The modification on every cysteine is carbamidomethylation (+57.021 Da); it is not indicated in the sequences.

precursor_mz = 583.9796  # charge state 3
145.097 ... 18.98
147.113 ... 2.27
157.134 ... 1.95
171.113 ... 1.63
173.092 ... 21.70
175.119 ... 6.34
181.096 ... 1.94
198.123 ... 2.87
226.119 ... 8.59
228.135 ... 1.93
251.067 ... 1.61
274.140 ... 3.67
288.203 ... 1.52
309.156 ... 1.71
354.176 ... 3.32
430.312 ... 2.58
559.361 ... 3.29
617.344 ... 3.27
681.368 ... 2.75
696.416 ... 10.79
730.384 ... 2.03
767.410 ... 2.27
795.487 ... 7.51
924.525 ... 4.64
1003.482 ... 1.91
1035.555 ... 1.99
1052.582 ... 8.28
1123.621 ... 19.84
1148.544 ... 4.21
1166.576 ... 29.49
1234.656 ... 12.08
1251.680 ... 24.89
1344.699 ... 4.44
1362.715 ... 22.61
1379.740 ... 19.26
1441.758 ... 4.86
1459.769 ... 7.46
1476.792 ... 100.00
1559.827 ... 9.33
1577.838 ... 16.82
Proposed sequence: TATPQQAQEVHEK[Methyl]LR
ID confidence: 90%
Alternative assignments: n/a
PTMs: methylation on K13
Elemental formula: C74H124N24O25
Calculated mass: 1748.9169 Da
Matched intensity: 85%
Backbone bonds with an ion: 13 of 14
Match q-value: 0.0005
From protein: Triosephosphate isomerase (TPI1, P60174)
Location: 176-190
Species: Homo sapiens
Neutral mass: 1748.917 Da
Order not shown by the fragments: T1-A2
Assignments: 1476.792 y(12), 1251.680 y(10), 1362.715 y(11)-NH3, 173.092 b(2), 1123.621 y(9), 1379.740 y(11), 145.097 a(2), 1577.838 y(13), 1234.656 y(10)-NH3, 696.416 y(5), 1559.827 y(13)-H2O, 226.119 int(PQ), 1052.582 y(8), 795.487 y(6), 1459.769 y(12)-NH3, 175.119 y(1), 924.525 y(7), 274.140 b(3), 354.176 int(PQQ), 559.361 y(4), 617.344 y(10)-H2O++, 198.123 int(PQ-CO), 681.368 y(11)-H2O++, 430.312 y(3), 730.384 y(12)-NH3++, 1035.555 y(8)-NH3, 288.203 y(2)

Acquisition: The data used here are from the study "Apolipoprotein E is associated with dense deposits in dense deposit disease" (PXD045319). The specimen is from Homo sapiens. Conditions of this sample: material: laser-microdissected glomeruli (FFPE kidney biopsy); clinical group: C3 glomerulonephritis. The protease here was trypsin.